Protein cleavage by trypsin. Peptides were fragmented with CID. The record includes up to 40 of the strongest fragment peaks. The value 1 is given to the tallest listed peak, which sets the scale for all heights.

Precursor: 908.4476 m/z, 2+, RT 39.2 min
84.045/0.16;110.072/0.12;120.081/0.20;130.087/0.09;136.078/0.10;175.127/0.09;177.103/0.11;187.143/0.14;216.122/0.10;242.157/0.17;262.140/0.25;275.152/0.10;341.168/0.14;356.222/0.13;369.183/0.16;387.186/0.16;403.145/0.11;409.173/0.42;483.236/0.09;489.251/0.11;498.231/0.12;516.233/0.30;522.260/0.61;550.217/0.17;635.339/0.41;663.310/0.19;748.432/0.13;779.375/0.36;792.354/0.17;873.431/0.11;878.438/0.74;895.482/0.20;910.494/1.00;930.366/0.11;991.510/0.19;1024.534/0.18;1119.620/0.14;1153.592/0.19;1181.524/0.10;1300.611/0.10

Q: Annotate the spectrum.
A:
| m/z | ion |
|---|---|
| 84.045 | immonium E-H2O |
| 120.081 | immonium F |
| 130.087 | y1-NH3 |
| 262.140 | y2 |
| 369.183 | b4-H2O |
| 387.186 | b4 |
| 403.145 | int GSEE |
| 409.173 | y3 |
| 516.233 | b5 |
| 522.260 | y4 |
| 635.339 | y5 |
| 663.310 | b6 |
| 748.432 | y6 |
| 792.354 | b7 |
| 895.482 | y7 |
| 1024.534 | y8 |
| 1153.592 | y9 |
| 1181.524 | b10 |

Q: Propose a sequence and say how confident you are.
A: IGSEEFEEFLLLM[+15.9949]DK
Certainty: confident

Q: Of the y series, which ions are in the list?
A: y2, y3, y4, y5, y6, y7, y8 and y9.